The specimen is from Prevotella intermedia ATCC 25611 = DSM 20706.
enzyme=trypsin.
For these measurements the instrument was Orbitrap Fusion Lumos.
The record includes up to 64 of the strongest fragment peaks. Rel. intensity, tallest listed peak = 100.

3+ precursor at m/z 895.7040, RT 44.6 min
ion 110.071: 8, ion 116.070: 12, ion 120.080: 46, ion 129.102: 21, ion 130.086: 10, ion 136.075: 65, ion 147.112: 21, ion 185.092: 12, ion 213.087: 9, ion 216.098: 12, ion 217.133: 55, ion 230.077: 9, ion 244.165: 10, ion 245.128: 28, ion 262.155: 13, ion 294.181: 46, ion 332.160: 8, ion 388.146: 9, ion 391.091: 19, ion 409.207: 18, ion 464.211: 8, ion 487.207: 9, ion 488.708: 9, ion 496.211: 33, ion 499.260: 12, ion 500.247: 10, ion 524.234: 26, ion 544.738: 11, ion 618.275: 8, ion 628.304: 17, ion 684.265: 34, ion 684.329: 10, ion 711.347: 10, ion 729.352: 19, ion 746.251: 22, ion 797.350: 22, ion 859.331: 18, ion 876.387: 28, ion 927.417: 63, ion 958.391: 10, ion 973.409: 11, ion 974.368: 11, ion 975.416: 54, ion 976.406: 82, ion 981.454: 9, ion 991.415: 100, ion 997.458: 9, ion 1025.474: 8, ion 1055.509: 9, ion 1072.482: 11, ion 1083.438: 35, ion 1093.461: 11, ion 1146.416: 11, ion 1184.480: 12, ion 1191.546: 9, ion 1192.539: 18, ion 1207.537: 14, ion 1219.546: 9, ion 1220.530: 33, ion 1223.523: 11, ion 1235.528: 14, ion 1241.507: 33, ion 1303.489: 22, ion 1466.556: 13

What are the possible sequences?
IDRNETMDPFYGTGNDIC(+119.00)DDFK, probability 0.90

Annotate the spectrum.
147.112 is y1, 294.181 is y2, 409.207 is y3, 524.234 is y4, 746.251 is y5, 859.331 is y6, 1303.489 is y11, 1466.556 is y12, 499.260 is b4, 628.304 is b5, 729.352 is b6, 975.416 is b8, 1219.546 is b10, 129.102 is y1-H2O, 130.086 is y1-NH3, 711.347 is b6-H2O, 958.391 is b8-NH3, 1191.546 is a10, 216.098 is internal GTG, 388.146 is internal TGND, 120.080 is immonium F, 136.075 is immonium Y

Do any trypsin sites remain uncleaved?
Missed after R3; count 1.

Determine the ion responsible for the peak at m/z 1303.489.
The identity of the m/z 1303.489 peak is y11: the last 11 residues (GTGNDICDDFK), charge 1+.